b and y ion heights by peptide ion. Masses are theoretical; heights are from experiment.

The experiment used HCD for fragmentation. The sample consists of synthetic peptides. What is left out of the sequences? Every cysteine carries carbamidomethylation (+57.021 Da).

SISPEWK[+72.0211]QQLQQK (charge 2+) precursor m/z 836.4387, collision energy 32
(147.113 505)(y1) (201.123 590)(b2) (275.171 243)(y2) (288.155 224)(b3)
(403.230 242)(y3) (514.251 51)(b5) (516.314 319)(y4) (579.817 267)(y8²⁺)
(644.338 10)(y9²⁺) (644.373 192)(y5) (692.865 1000)(y10²⁺) (700.330 97)(b6)
(736.381 203)(y11²⁺) (772.431 484)(y6) (900.446 28)(b7) (972.547 535)(y7)
(1028.505 14)(b8) (1156.563 76)(b9) (1158.627 354)(y8) (1269.647 102)(b10)
(1287.669 61)(y9) (1384.722 92)(y10) (1471.754 81)(y11)

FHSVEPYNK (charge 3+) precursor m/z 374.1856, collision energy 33
(131.081 11)(y2²⁺) (147.113 203)(y1) (261.140 139)(y4²⁺) (261.156 547)(y2)
(285.135 1000)(b2) (372.167 490)(b3) (424.219 297)(y3) (471.235 76)(b4)
(521.272 356)(y4) (600.278 31)(b5)

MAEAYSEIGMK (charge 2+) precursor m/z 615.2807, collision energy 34
(147.113 495)(y1) (203.085 1000)(b2) (278.153 154)(y2) (332.127 476)(b3)
(335.175 749)(y3) (403.165 119)(b4) (448.259 579)(y4) (577.301 248)(y5)
(664.333 798)(y6) (827.397 836)(y7) (898.434 786)(y8) (1027.476 726)(y9)
(1098.514 552)(y10)

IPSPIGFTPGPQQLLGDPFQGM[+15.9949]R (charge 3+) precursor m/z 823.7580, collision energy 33
(175.119 715)(y1) (211.144 388)(b2) (298.176 230)(b3) (376.181 209)(y6²⁺)
(395.229 161)(b4) (712.403 268)(b7) (751.356 1000)(y6) (813.451 572)(b8)
(923.404 552)(y8) (1036.488 335)(y9) (1149.572 195)(y10)

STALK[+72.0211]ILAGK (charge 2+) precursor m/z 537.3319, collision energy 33
(147.113 126)(y1) (189.087 414)(b2) (204.134 456)(y2) (260.124 268)(b3)
(275.171 669)(y3) (351.231 60)(y6²⁺) (373.208 54)(b4) (388.255 572)(y4)
(407.773 180)(y7²⁺) (443.292 61)(y8²⁺) (493.816 13)(y9²⁺) (501.340 613)(y5)
(573.324 75)(b5) (686.408 27)(b6) (701.456 1000)(y6) (814.540 660)(y7)
(885.577 945)(y8) (986.624 22)(y9)

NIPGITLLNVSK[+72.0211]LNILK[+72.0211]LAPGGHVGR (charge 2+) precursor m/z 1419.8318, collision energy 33
(175.119 96)(y1) (228.134 163)(b2) (232.140 91)(y2) (525.289 58)(y5)
(582.311 66)(y6) (596.340 79)(b6) (679.363 1000)(y7) (709.424 275)(b7)
(750.401 501)(y8) (822.508 92)(b8) (863.485 392)(y9) (1063.601 296)(y10)
(1172.689 75)(y21²⁺) (1176.685 258)(y11) (1289.769 118)(y12) (1306.268 78)(y24²⁺)
(1403.812 351)(y13) (1516.896 190)(y14) (1717.012 170)(y15) (1804.044 456)(y16)
(1903.112 170)(y17)

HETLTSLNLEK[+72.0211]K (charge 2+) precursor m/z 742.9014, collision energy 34
(147.113 167)(y1) (267.109 1000)(b2) (347.229 658)(y2) (368.156 188)(b3)
(448.727 30)(b8²⁺) (476.271 140)(y3) (481.241 90)(b4) (582.288 74)(b5)
(589.356 142)(y4) (669.320 59)(b6) (703.398 151)(y5) (782.404 54)(b7)
(816.483 78)(y6) (896.447 181)(b8) (903.515 199)(y7) (1004.562 256)(y8)
(1009.531 130)(b9) (1117.646 153)(y9) (1138.574 175)(b10) (1218.694 543)(y10)
(1338.690 41)(b11) (1347.737 219)(y11)

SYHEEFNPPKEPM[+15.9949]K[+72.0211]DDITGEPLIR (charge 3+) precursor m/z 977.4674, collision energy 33
(175.119 848)(y1) (388.162 730)(b3) (498.340 1000)(y4) (517.204 630)(b4)
(646.247 709)(b5) (684.404 306)(y6) (785.452 633)(y7) (793.315 316)(b6)
(898.536 496)(y8) (907.358 587)(b7) (1012.522 530)(y17²⁺) (1013.563 645)(y9)
(1128.589 559)(y10) (1328.706 398)(y11) (1572.794 332)(y13)

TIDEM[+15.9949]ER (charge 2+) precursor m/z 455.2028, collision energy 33
(175.119 1000)(y1) (215.139 65)(b2) (304.162 302)(y2) (580.240 112)(y4)

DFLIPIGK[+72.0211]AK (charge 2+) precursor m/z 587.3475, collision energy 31
(147.113 20)(y1) (218.150 14)(y2) (263.103 835)(b2) (343.216 120)(y6²⁺)
(376.187 533)(b3) (399.758 8)(y7²⁺) (418.266 29)(y3) (456.300 2)(y8²⁺)
(475.287 128)(y4) (489.271 16)(b4) (514.295 1)(b9²⁺) (586.324 4)(b5)
(588.372 64)(y5) (685.424 1000)(y6) (798.508 135)(y7) (911.592 49)(y8)
(956.545 1)(b8)

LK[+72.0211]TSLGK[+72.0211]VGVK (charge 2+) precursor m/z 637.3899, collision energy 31
(147.113 151)(y1) (246.181 27)(y2) (303.203 160)(y3) (314.207 527)(b2)
(402.271 130)(y4) (415.255 115)(b3) (430.266 5)(y8²⁺) (502.287 17)(b4)
(580.848 170)(y10²⁺) (602.387 41)(y5) (615.371 17)(b5) (659.409 220)(y6)
(672.393 25)(b6) (772.493 54)(y7) (859.525 315)(y8) (872.509 10)(b7)
(960.572 1000)(y9) (971.577 2)(b8) (1160.688 44)(y10)

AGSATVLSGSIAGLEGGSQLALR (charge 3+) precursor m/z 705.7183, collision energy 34
(129.066 27)(b2) (175.119 201)(y1) (216.098 70)(b3) (287.135 23)(b4)
(288.203 113)(y2) (359.240 186)(y3) (388.183 29)(b5) (472.324 155)(y4)
(487.251 64)(b6) (522.296 11)(y10²⁺) (586.325 34)(y12²⁺) (600.335 53)(b7)
(600.383 76)(y5) (686.383 24)(y14²⁺) (687.415 103)(y6) (744.436 252)(y7)
(801.458 1000)(y8) (831.421 49)(b10) (930.500 603)(y9) (944.505 15)(b11)
(1015.542 48)(b12) (1043.584 73)(y10) (1072.563 41)(b13) (1100.606 259)(y11)
(1171.643 169)(y12) (1284.727 15)(y13) (1371.759 17)(y14) (1515.765 13)(b18)
(1515.812 13)(y16)